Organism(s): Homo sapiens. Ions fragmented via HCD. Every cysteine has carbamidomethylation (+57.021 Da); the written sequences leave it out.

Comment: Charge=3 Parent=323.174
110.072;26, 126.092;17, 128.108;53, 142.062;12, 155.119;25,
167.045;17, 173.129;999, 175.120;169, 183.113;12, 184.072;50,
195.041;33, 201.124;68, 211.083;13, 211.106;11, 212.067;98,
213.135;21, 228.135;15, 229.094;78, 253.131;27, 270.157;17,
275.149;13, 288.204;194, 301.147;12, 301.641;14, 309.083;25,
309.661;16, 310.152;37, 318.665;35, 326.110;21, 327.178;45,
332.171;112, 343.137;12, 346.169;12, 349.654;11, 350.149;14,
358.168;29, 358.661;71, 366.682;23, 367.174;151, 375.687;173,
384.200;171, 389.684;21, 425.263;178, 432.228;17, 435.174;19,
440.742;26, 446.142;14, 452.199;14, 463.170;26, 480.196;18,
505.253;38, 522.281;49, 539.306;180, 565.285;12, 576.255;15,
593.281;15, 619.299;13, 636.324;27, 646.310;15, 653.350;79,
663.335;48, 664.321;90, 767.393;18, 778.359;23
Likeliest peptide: SLNNNHLR - 99%
Molecular formula: C39H66N16O13 | Monoisotopic mass: 966.4995 Da | Share of listed intensity explained: 67% | Cleavages seen: 7 of 7 | Organism: Homo sapiens | Order not fixed by the main ion series: none
Peak identities:
| m/z | ion |
|---|---|
| 173.13 | a2 |
| 288.20 | y2 |
| 539.31 | y4 |
| 425.26 | y3 |
| 375.69 | y6-NH3++ |
| 384.20 | y6++ |
| 175.12 | y1 |
| 653.35 | y5 |
| 229.09 | int(NN) |
| 201.12 | b2 |
| 522.28 | y4-NH3 |
| 327.18 | y5++ |
| 318.67 | y5-NH3++ |
| 636.32 | y5-NH3 |
| 110.07 | imm(H) |
| 440.74 | y7++ |
| 213.14 | y3++ |
| 480.20 | int(NNNH) |
| 767.39 | y6 |
| 432.23 | y7-NH3++ |
| 270.16 | y4++ |
| 228.14 | int(LN) |
| 343.14 | int(NNN) |
| 183.11 | b2-H2O |